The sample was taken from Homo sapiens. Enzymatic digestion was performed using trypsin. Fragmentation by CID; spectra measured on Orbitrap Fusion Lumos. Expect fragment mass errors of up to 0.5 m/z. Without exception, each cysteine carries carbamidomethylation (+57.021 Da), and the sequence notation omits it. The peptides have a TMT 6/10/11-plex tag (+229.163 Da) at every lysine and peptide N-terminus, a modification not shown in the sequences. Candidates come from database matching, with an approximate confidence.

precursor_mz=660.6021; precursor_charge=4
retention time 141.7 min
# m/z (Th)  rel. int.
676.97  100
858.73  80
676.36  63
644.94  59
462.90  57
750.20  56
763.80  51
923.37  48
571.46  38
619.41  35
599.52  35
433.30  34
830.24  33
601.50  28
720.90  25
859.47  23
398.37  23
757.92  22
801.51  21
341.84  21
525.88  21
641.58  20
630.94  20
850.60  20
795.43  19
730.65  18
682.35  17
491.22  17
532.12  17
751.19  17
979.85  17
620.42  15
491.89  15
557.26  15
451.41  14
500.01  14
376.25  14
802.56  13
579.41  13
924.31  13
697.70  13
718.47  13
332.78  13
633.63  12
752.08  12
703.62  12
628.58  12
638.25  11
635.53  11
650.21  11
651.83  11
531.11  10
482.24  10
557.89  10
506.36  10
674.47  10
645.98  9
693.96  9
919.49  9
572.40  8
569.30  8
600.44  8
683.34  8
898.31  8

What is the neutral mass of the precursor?
It is 2638.379 Da, since (m/z − 1.00728) × 4 gives that value.

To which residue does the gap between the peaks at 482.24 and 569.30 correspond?
The residue matching the gap of 87.06 is serine (S), residue mass 87.03.

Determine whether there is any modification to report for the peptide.
Modifications to report: none.

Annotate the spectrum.
341.84 -> b4^2+, 376.25 -> y1, 398.37 -> b5^2+, 433.30 -> y2, 462.90 -> b6^2+, 482.24 -> b2, 569.30 -> b3, 571.46 -> b8^2+, 599.52 -> y9^2+, 619.41 -> y4, 620.42 -> y4 iso1, 644.94 -> b9^2+, 676.36 -> y11^2+, 682.35 -> b4, 683.34 -> b4 iso1, 718.47 -> y5, 750.20 -> y12^2+ or b12^2+, 795.43 -> b5, 830.24 -> y13^2+, 858.73 -> y14^2+, 923.37 -> y15^2+, 979.85 -> y16^2+

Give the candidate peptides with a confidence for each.
DHSLLEGCFPGGVHWVSVGK (very strong, 99%)

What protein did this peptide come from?
Apoptotic protease-activating factor 1 (APAF1, O14727), residues 170 to 189.

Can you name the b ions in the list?
b2, b3, b4, b5, b6, b8 and b9.

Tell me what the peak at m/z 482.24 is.
The signal at m/z 482.24 is annotated b2: the first 2 residues (DH), charge 1+.